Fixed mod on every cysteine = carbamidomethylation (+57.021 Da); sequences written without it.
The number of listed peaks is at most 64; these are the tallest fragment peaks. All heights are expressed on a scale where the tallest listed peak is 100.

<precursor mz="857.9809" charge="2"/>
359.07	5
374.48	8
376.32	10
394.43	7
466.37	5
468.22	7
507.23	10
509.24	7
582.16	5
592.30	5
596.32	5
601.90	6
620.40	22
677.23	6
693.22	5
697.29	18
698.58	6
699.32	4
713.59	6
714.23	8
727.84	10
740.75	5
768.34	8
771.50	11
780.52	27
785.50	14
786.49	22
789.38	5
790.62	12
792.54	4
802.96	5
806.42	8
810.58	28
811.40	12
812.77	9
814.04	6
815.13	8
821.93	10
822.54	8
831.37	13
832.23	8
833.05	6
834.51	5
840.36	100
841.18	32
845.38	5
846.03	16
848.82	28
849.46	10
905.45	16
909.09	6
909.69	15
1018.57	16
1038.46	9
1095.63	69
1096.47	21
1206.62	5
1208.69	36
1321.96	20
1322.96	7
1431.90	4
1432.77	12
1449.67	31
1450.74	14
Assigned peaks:
468.22 → y4+
596.32 → y5+ +Q
697.29 → y6+ +T
810.58 → y7+ +L
909.69 → y8+ +V
1038.46 → y9+ +E
1095.63 → y10+ +G
1208.69 → y11+ +L
1321.96 → y12+ +L
1449.67 → y13+ +Q
507.23 → b4+
620.40 → b5+ +L
677.23 → b6+ +G
806.42 → b7+ +E
905.45 → b8+ +V
1018.57 → b9+ +L
792.54 → y7-H2O+
1431.90 → y13-H2O+
1432.77 → y13-NH3+
780.52 → y14-H2O++
376.32 → b3-H2O+
592.30 → a5+
848.82 → parent-H2O++
811.40 → y7+ isotope
1096.47 → y10+ isotope
1322.96 → y12+ isotope
1450.74 → y13+ isotope
Peptide call: HQQLLGEVLTQLSSR[Label:13C(6)]
Estimated confidence: 99%
Competing matches: nothing close
Modified residues: a heavy SILAC label on R15; Elemental formula: C67[13C]6H125N23O24; Monoisotopic mass: 1713.9469 Da; Matched intensity: 53%; Protein: Cullin-1 (Cul1, Q9WTX6); Species: Mus musculus; Order taken from the database: H1-Q2, L12-R15

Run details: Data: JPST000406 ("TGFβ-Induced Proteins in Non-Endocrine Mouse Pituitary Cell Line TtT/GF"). The sample material stems from Mus musculus. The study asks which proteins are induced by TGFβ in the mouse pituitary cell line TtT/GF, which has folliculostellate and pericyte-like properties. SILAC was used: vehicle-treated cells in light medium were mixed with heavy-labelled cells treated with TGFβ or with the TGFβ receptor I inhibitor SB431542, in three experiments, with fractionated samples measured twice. Proteins were subjected to digestion with trypsin. Acquisition instrument: LTQ Orbitrap. Fragments were measured at unit resolution, so match them within 0.5 m/z.